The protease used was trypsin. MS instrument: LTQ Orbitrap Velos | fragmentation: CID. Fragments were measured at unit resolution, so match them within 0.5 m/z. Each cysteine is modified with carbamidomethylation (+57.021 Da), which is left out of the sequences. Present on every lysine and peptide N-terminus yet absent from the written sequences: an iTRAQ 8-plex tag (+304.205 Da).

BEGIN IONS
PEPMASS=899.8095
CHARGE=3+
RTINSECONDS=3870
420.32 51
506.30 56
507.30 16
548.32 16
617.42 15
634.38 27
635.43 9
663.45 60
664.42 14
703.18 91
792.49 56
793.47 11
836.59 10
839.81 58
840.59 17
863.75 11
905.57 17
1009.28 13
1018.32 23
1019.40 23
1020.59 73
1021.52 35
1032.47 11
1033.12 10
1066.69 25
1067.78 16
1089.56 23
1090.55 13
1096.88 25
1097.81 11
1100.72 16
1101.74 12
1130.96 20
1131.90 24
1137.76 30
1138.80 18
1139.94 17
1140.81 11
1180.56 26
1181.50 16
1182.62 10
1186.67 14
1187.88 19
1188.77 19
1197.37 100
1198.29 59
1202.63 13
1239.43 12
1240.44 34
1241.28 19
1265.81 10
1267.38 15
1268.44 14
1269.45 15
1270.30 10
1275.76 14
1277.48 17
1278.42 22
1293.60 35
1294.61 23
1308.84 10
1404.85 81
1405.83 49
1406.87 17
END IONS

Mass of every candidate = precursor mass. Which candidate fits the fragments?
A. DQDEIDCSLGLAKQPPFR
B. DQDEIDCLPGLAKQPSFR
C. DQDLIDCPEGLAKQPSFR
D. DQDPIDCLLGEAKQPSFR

Choice B (DQDEIDCLPGLAKQPSFR).

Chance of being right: 99%
Marked peaks: 703.18: y10++, 1404.85: y10, 1020.59: b6, 663.45: b3, 839.81: y12++, 792.49: b4, 506.30: y4, 420.32: b1, 1405.83: y10 M+1, 1021.52: b6 M+1, 1293.60: b8, 1137.76: y7, 634.38: y5, 1180.56: b7, 1066.69: y6, 1096.88: b14++, 1018.32: y15++, 1294.61: b8 M+1, 1138.80: y7 M+1, 905.57: b5, 507.30: y4 M+1, 1181.50: b7 M+1, 1067.78: y6 M+1, 548.32: b2, 664.42: b3 M+1, 1009.28: y15-H2O++, 1032.47: b13++, 793.47: b4 M+1